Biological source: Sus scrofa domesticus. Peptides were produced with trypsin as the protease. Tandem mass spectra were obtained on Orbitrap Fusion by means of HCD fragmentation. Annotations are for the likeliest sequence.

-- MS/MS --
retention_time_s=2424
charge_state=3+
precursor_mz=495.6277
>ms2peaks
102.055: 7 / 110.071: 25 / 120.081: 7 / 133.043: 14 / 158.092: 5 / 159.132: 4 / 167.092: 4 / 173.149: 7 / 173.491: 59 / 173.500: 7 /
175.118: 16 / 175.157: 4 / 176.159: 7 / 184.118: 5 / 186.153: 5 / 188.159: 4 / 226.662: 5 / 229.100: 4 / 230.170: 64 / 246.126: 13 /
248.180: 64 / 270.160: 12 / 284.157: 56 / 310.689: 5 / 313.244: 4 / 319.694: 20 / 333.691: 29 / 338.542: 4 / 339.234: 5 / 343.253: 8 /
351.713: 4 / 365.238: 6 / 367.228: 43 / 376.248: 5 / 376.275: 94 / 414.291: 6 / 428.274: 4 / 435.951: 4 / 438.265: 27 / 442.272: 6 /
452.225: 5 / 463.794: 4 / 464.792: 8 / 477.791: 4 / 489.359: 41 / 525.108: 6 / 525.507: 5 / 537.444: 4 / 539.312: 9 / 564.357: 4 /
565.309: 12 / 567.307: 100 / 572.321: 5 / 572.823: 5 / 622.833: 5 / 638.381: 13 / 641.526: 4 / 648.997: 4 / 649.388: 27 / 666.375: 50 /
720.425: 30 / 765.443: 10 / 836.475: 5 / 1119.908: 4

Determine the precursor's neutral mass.
1483.861 Da, found by subtracting 1.00728 from the m/z and multiplying the difference by 3.

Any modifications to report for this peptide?
Yes; a TMT 6/10/11-plex tag on the N-terminus, carbamidomethylation on C7 and a TMT 6/10/11-plex tag on K9.

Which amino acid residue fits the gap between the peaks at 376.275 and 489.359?
The two peaks differ by 113.084; this matches leucine or isoleucine (L/I), residue mass 113.084.

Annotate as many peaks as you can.
376.275 (y1+ +K[+229.1629]) | 489.359 (y2+ +I) | 649.388 (y3+ +C[+57.0215]) | 720.425 (y4+ +A) | 367.228 (b1+ +[+229.1629]-H) | 184.118 (b1++) | 438.265 (b2+ +A) | 567.307 (b3+ +E) | 284.157 (b3++) | 666.375 (b4+ +V) | 333.691 (b4++) | 765.443 (b5+ +V) | 836.475 (b6+ +A) | 339.234 (a1+) | 539.312 (a3+) | 638.381 (a4+) | 102.055 (immonium E) | 110.071 (immonium H) | 133.043 (immonium C(cam)) | 230.170 (cleaved tag)

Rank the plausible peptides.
{"[+229.1629]-HAEVVAC[+57.0215]IK[+229.1629]": "firm"}

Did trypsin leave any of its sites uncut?
Zero.

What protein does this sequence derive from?
NHERF family PDZ scaffold protein 2 (NHERF2, A0A4X1VZQ0), residues 404 to 412; the same sequence is also encoded elsewhere (other genes: 5).

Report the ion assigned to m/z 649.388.
The ion observed at m/z 649.388 is y3+. It represents the last 3 residues (CIK), charge 1+.

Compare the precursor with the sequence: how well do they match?
The error is +1.8 ppm relative to the theoretical m/z of 495.6268.